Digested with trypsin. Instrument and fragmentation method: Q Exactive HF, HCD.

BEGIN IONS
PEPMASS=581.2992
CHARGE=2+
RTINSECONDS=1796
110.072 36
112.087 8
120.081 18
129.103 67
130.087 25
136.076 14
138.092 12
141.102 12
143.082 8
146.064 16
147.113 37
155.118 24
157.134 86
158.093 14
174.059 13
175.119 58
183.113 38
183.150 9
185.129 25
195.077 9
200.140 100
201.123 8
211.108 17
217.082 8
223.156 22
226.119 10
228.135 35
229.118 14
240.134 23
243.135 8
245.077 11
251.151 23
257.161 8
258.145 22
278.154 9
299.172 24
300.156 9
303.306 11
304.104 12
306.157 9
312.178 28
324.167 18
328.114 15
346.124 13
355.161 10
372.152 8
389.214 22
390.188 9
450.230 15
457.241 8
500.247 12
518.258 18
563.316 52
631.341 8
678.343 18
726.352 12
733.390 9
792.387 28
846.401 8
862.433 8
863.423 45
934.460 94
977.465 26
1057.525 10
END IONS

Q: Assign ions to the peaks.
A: imm. R-NH3 at 112.09 | y1-NH3 at 158.09 | y1 at 175.12 | a2 at 200.14 | b2-NH3 at 211.11 | b2 at 228.14 | b3 at 299.17 | int(AAND) at 372.15 | y4 at 450.23 | y5 at 563.32 | y6 at 678.34 | y7 at 792.39 | y8-NH3 at 846.40 | y8 at 863.42 | y9 at 934.46

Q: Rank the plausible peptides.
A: NLAANDLSTSR (confidence 99%)

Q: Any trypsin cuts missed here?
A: None were missed.